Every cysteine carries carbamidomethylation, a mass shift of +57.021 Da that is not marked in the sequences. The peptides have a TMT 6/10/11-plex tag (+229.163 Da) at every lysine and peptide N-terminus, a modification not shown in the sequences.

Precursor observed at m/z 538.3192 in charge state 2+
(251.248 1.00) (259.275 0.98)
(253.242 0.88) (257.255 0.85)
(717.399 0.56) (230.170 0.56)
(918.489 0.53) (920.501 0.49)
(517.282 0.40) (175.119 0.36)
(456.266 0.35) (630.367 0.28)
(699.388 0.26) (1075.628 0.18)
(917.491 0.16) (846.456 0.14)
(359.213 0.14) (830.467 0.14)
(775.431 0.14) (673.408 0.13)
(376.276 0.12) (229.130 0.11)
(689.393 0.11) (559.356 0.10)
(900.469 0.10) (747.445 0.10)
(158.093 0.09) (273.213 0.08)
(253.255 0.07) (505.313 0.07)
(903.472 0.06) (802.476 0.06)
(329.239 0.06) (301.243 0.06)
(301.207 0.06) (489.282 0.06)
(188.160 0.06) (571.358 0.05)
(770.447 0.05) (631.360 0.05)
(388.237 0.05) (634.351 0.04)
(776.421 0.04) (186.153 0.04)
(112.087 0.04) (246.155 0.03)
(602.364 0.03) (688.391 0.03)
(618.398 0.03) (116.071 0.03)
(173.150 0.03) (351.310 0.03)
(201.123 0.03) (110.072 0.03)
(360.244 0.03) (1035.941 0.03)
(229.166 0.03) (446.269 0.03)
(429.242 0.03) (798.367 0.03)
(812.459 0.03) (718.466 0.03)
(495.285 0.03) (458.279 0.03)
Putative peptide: ASELSLAR [99%]
PTMs: only the fixed ones; Chemical formula: C43[13C]4H83N12[15N]O15; Calculated mass: 1074.6236 Da; Precursor error: +0.2 ppm; Intensity explained: 32%; Cleavages seen: 7 of 7; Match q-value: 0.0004; From protein: Tektin (MGAL_10B037938, A0A8B6HQ37); Species: Mytilus galloprovincialis; Neutral mass: 1074.624 Da
What each peak is: b_5 717.399, whole tag 230.170, b_3 517.282, y_1 175.119, b_4 630.367, b_5-H2O 699.388, parent 1075.628, y_7 775.431, y_2-NH3 229.130, y_5 559.356, y_1-NH3 158.093, a_1 273.213, b_1 301.207, a_3 489.282, b_2 388.237, imm R-NH3 112.087, y_2 246.155, y_6 688.391, a_2 360.244, y_4 446.269, y_4-NH3 429.242, b_6-H2O 812.459

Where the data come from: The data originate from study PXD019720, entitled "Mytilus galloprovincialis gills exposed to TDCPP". The sample under study is from Mytilus galloprovincialis. Experimental condition: run type: fraction series; material: gills; mixed conditions: control, solvent control (acetone) and TDCPP 10 µg/L at 7 and 28 days; extract: high pH reversed-phase peptide fraction; fraction: fraction 3. The proteins had been digested by trypsin. Data acquired on LTQ Orbitrap Elite.